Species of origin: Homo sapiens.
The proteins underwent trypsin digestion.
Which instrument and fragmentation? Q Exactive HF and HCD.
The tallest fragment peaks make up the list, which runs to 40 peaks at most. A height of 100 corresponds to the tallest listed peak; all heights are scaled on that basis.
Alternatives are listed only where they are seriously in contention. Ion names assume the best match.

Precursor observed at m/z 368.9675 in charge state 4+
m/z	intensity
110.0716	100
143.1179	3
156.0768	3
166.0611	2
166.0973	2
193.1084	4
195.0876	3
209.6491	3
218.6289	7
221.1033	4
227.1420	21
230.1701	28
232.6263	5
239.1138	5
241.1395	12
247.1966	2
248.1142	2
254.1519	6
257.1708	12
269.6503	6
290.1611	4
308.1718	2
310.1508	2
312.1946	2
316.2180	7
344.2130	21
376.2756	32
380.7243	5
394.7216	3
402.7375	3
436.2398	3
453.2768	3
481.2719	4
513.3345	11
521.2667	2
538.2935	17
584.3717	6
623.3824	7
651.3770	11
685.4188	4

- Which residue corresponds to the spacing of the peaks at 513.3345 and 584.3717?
  The gap amounts to 71.0372; the matching residue is alanine (A) at residue mass 71.0371.

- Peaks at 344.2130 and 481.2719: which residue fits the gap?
  The step is 137.0589; histidine (H) has residue mass 137.0589 and matches it.

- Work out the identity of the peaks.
  y1+ +K(tmt) 376.2756 | y2+ +H 513.3345 | y2++ 257.1708 | y3+ +A 584.3717 | y4+ +T 685.4188 | b1+ +(tmt)-N 344.2130 | b2+ +H 481.2719 | b2++ 241.1395 | b3+ +G 538.2935 | b3++ 269.6503 | b4+ +I 651.3770 | b5++ +H 394.7216 | y5-H2O++ 402.7375 | b2-NH3++ 232.6263 | b3-NH3+ 521.2667 | b6-H2O++ 436.2398 | a1+ 316.2180 | a2+ 453.2768 | a4+ 623.3824 | internal HG 195.0876 | internal HT-H2O 221.1033 | internal HT 239.1138 | internal HGI 308.1718 | internal HTA 310.1508 | H immonium 110.0716 | tag ion 230.1701

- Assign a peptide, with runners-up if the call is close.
  (tmt)-NHGIHTAHK(tmt)
How sure: confident
Next best: none found

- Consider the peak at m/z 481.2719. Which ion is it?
  The ion at m/z 481.2719 is b2+, corresponding to the first 2 residues (NH), charge 1+.

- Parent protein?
  Isoform 2 of Low molecular weight phosphotyrosine protein phosphatase (ACP1, P24666-2), residues 66 to 74.

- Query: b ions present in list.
  b1, b2, b3, b4 and b5.

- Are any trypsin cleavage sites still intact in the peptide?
  None were missed.